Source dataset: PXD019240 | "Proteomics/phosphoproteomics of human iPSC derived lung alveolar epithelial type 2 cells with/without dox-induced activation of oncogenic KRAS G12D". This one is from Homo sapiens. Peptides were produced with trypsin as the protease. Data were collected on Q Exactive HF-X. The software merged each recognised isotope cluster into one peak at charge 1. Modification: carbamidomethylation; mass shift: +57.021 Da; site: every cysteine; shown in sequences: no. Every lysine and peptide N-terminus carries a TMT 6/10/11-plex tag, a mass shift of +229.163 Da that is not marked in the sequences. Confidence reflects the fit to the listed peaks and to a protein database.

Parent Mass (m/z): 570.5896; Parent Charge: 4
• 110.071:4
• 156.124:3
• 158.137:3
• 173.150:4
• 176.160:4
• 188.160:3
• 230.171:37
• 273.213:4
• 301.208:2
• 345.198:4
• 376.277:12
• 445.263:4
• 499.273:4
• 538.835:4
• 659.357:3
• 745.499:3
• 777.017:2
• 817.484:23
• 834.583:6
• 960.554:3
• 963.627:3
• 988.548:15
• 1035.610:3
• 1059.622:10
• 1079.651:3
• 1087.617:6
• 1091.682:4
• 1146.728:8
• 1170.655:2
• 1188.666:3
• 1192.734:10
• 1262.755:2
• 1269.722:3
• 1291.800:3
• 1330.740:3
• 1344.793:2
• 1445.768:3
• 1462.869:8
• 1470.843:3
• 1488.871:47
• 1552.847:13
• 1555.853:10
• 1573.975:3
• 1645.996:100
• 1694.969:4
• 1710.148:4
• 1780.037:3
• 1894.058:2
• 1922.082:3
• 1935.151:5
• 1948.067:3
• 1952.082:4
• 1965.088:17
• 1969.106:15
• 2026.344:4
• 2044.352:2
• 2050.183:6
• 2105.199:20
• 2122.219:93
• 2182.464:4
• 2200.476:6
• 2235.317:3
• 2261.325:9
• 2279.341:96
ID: DKDGNVTQETKK
Certainty: 0.99
Chemical formula: C87[13C]16H175N21[15N]4O31
Calculated monoisotopic mass: 2278.3304 Da
Error: -0.5 ppm
Backbone bonds with an ion: 8 of 11
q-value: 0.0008
Source protein: Nipped-B-like protein (NIPBL, Q6KC79)
Protein positions: 964-975
Species: Homo sapiens
Observed mass: 2278.329 Da
Fragment annotation:
• 110.071:4 = ?
• 156.124:3 = ?
• 158.137:3 = ?
• 173.150:4 = ?
• 176.160:4 = ?
• 188.160:3 = ?
• 230.171:37 = whole tag
• 273.213:4 = ?
• 301.208:2 = ?
• 345.198:4 = b1
• 376.277:12 = y1
• 445.263:4 = ?
• 499.273:4 = ?
• 538.835:4 = ?
• 659.357:3 = ?
• 745.499:3 = ?
• 777.017:2 = ?
• 817.484:23 = b3
• 834.583:6 = y3
• 960.554:3 = a5
• 963.627:3 = y4
• 988.548:15 = b5
• 1035.610:3 = ?
• 1059.622:10 = a6
• 1079.651:3 = ?
• 1087.617:6 = b6
• 1091.682:4 = y5
• 1146.728:8 = ?
• 1170.655:2 = b7-H2O
• 1188.666:3 = b7
• 1192.734:10 = y6
• 1262.755:2 = ?
• 1269.722:3 = ?
• 1291.800:3 = y7
• 1330.740:3 = ?
• 1344.793:2 = ?
• 1445.768:3 = b9
• 1462.869:8 = y9
• 1470.843:3 = ?
• 1488.871:47 = ?
• 1552.847:13 = ?
• 1555.853:10 = ?
• 1573.975:3 = ?
• 1645.996:100 = ?
• 1694.969:4 = ?
• 1710.148:4 = ?
• 1780.037:3 = ?
• 1894.058:2 = ?
• 1922.082:3 = ?
• 1935.151:5 = y11
• 1948.067:3 = ?
• 1952.082:4 = ?
• 1965.088:17 = ?
• 1969.106:15 = ?
• 2026.344:4 = ?
• 2044.352:2 = ?
• 2050.183:6 = ?
• 2105.199:20 = ?
• 2122.219:93 = ?
• 2182.464:4 = ?
• 2200.476:6 = ?
• 2235.317:3 = ?
• 2261.325:9 = ?
• 2279.341:96 = prec